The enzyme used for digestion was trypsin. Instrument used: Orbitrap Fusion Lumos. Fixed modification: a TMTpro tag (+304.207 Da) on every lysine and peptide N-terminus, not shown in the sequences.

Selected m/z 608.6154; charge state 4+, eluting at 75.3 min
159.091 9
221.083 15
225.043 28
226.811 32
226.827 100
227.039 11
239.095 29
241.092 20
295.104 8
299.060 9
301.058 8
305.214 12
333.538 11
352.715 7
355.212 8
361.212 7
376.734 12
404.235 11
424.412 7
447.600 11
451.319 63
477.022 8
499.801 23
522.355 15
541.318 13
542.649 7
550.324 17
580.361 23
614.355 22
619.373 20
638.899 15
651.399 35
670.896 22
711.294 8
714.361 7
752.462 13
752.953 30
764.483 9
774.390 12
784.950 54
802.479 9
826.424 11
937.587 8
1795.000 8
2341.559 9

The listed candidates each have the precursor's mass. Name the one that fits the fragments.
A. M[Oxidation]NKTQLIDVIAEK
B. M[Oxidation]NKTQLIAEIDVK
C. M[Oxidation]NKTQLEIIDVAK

It's A: M[Oxidation]NKTQLIDVIAEK.

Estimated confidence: 99%
Peak labels:
intact tag	305.214
y1	451.319
b3^2	499.801
b4-H2O^2	541.318
b4^2	550.324
y2	580.361
b5^2	614.355
y3	651.399
b6^2	670.896
y4	764.483
b8^2	784.950